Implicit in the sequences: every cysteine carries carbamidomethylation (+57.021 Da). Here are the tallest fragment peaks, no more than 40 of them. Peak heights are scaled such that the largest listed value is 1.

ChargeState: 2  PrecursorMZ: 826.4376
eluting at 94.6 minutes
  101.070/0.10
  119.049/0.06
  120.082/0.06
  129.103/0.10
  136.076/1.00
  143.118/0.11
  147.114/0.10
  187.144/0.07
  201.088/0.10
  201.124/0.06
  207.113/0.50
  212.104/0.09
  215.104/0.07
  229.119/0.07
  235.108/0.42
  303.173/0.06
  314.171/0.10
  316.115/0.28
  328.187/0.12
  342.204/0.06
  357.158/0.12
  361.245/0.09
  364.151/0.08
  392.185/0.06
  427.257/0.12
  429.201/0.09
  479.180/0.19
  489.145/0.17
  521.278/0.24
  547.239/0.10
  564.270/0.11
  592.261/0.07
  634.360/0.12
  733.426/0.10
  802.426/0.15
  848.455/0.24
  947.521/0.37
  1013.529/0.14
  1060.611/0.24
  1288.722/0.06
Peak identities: y1 +K 147.114; y3 +TI 361.245; y4 +C 521.278; y5 +L 634.360; y6 +V 733.426; y7 +D 848.455; y8 +V 947.521; y9 +I 1060.611; y11 +DL 1288.722; b2 +YA 235.108; b3 +E 364.151; b4 +D 479.180; b5 +L 592.261; y1-H2O 129.103; a2 207.113; a5 564.270; int. AE 201.088; int. DL-CO 201.124; int. VD 215.104; int. DL 229.119; int. VDV 314.171; int. AED 316.115; int. IVD 328.187; int. DLI 342.204; int. IVDV 427.257; int. AEDL 429.201; imm(Y) 136.076
Suggested sequence: YAEDLIVDVLCTIK
Assignment confidence: near certain, 99%
Error: +4.1 ppm
Matched intensity: 80%
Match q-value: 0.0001
Observed mass: 1650.861 Da
Order not fixed by the main ion series: Y1-A2, T12-I13

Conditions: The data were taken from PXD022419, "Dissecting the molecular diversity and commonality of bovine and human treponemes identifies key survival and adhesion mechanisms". Comparative genomics of bovine digital dermatitis treponemes, human treponemes and a bovine gastrointestinal treponeme, supported by shotgun proteomics of the sequenced strains grown in routine culture. Proteomes were used to confirm expression of genes unique to bovine strains, such as the phosphate utilisation cluster and the mannuronic acid sugar pathway. The digesting enzyme was trypsin. The data come from Q Exactive.